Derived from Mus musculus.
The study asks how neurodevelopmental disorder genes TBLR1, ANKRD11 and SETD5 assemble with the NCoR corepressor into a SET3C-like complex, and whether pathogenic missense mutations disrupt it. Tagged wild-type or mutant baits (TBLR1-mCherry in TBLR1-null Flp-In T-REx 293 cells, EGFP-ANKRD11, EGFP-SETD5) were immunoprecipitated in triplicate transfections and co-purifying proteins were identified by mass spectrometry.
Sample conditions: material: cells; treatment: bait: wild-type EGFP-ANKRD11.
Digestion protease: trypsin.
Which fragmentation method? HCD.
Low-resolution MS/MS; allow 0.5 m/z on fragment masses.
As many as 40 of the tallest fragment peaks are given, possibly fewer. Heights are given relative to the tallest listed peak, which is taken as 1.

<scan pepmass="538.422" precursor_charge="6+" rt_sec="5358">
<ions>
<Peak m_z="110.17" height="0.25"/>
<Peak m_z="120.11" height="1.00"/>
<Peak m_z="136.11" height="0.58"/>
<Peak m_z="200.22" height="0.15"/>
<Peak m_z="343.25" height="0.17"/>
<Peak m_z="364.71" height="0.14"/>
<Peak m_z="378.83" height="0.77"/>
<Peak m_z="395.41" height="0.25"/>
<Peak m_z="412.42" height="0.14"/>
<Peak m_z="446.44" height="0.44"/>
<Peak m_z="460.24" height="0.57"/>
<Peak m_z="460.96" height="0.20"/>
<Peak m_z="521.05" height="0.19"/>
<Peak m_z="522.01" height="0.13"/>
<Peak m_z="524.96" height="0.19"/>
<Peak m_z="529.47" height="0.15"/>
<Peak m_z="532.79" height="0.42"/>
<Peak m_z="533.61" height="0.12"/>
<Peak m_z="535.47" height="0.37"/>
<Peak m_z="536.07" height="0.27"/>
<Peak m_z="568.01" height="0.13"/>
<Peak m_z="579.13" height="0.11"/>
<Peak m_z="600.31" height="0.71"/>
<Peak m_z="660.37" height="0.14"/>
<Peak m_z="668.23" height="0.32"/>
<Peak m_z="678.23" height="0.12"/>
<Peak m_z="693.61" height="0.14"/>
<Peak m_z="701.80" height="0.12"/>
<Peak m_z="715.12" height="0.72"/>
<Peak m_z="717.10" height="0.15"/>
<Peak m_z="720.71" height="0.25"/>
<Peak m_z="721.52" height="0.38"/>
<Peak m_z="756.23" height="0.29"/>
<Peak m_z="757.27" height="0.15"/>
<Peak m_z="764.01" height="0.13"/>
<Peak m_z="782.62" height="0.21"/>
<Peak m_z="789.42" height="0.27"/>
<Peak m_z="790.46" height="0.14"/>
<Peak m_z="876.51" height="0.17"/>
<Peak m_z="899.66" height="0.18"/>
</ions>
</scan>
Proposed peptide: HHHTDGAYFGTGFPHMLFM[Oxidation]VHPEYRPK
P(correct): 90%
Next best: HHHTDGAYFGTGFPHM[Oxidation]LFMVHPEYRPK, probability 5%
The peaks do not settle the modification site.
Calculated mass: 3224.4861 Da
Intensity explained: 66%
Cleavages seen: 11 of 26
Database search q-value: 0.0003
Order not shown by the fragments: H1-G6, F9-G10, G12-F13, F18-H21, P22-K27
Assigned peaks (best match): 789.42 is y(6), 395.41 is y(6)++, 660.37 is y(10)++, 717.10 is y(11)++, 782.62 is y(12)++, 568.01 is y(13)+++, 899.66 is y(14)++, 668.23 is y(16)+++, 701.80 is y(17)+++, 343.25 is b(6)++, 756.23 is b(7), 378.83 is b(7)++, 460.24 is b(8)++, 715.12 is b(13)++, 600.31 is y(14)+++ or a(5), 535.47 is precursor-H2O^6, 110.17 is H immonium, 120.11 is F immonium, 136.11 is Y immonium, 757.27 is b(7) isotope, 790.46 is y(6) isotope